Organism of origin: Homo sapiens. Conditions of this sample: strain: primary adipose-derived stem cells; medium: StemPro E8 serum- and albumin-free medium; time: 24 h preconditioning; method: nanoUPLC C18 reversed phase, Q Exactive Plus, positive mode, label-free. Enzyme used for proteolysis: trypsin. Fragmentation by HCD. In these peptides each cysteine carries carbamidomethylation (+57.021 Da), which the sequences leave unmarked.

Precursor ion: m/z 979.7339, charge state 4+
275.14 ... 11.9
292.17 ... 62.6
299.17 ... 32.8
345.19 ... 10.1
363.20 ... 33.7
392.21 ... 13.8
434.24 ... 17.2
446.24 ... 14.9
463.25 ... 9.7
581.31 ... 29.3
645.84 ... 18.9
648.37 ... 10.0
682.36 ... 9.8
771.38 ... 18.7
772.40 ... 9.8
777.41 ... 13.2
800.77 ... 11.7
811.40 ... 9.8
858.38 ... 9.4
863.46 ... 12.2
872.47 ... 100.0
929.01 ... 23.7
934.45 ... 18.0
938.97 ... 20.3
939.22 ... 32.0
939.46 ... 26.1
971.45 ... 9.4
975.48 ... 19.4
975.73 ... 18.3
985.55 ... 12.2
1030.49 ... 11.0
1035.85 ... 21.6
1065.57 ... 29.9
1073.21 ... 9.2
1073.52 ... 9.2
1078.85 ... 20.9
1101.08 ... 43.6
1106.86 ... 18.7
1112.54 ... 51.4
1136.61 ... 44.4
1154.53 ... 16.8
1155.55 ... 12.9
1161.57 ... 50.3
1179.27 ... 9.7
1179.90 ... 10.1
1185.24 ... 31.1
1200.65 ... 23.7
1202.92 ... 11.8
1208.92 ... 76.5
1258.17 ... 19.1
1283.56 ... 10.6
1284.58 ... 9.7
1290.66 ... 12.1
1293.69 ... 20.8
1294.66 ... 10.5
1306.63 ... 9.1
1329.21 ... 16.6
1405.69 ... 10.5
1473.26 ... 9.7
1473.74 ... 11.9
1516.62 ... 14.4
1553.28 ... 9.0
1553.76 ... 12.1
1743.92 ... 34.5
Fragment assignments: y(4) (392.21), y(5) +A (463.25), y(7) +GK (648.37), y(8) +E (777.41), y(12) (1290.66), y(12) 2+ (645.84), y(13) +D (1405.69), y(16) +PKL (1743.92), y(16) 2+ (872.47), y(17) 2+ +L (929.01), y(18) 2+ +L (985.55), y(19) 2+ +C (1065.57), y(20) 2+ +A (1101.08), y(21) 2+ +A (1136.61), y(22) 2+ +K (1200.65), y(22) 3+ (800.77), y(23) 2+ +D (1258.17), y(24) 2+ +A (1293.69), y(25) 2+ +A (1329.21), y(27) 2+ +CQ (1473.26), y(28) 2+ +C (1553.28), y(28) 3+ (1035.85), y(29) 3+ +E (1078.85), y(30) 3+ +T (1112.54), y(31) 3+ +F (1161.57), y(32) 3+ +A (1185.24), y(33) 3+ +A (1208.92), y(34) 4+ +K (938.97), b(2) +YK (292.17), b(3) +A (363.20), b(4) +A (434.24), b(5) +F (581.31), b(6) +T (682.36), b(7) +E (811.40), b(13) (1516.62), b(15) 2+ +KA (858.38), y(16)-H2O 2+ (863.46), b(2)-NH3 (275.14), b(3)-H2O (345.19), p-NH3 4+ (975.48), y(34) 4+ isotope (939.22), y(34) 4+ 2nd isotope (939.46), p-NH3 4+ isotope (975.73)
Peptide: YKAAFTECCQAADKAACLLPKLDELRDEGKASSAK, firm, 99%
Molecular formula: C166H271N47O56S3
Calculated mass: 3914.8965 Da
Precursor error: +2.6 ppm
Matched intensity: 80%
Protein's organism: Homo sapiens
Order not shown by the fragments: C9-Q10, P20-L22, E24-D27, G29-K30, S32-K35